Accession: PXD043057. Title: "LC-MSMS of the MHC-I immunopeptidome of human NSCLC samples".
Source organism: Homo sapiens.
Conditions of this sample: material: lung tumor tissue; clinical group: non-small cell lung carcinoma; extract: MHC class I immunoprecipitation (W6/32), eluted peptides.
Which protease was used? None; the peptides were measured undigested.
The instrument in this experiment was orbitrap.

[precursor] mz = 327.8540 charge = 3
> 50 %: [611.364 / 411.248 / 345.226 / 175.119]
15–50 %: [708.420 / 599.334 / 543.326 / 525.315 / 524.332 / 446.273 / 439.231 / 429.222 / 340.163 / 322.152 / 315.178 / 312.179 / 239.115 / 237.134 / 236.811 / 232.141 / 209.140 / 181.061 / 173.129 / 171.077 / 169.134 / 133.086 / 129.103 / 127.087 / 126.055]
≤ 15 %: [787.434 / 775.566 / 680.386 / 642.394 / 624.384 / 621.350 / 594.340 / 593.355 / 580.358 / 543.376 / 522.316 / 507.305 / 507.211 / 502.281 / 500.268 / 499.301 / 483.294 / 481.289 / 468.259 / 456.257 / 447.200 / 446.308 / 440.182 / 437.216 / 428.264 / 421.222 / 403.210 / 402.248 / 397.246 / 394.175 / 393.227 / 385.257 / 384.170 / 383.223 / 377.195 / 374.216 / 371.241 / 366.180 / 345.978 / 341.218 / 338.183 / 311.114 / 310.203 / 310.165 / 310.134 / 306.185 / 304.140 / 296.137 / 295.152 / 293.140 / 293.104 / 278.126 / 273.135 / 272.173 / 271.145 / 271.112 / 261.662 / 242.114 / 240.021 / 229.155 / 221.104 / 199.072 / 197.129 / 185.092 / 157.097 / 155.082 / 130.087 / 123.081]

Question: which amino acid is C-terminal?
The residue is arginine (R).

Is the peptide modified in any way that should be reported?
Modifications to report: none.

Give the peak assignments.
175.119 y1 | 185.092 b2-18 | 232.141 y2 | 310.165 b6-18^2 | 322.152 b3-18 | 338.183 int(THV) | 340.163 b3 | 345.226 y3 | 421.222 b4-18 | 428.264 y4-18 | 439.231 b4 | 446.273 y4 | 525.315 y5-18 | 543.326 y5 | 624.384 y6-18 | 642.394 y6

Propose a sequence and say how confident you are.
TTHVPTLGR - 0.99

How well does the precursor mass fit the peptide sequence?
Using the theoretical m/z of 327.8541, one obtains an error of -0.2 ppm.

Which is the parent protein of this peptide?
Laminin subunit alpha-5 (LAMA5, O15230), residues 1290 to 1298.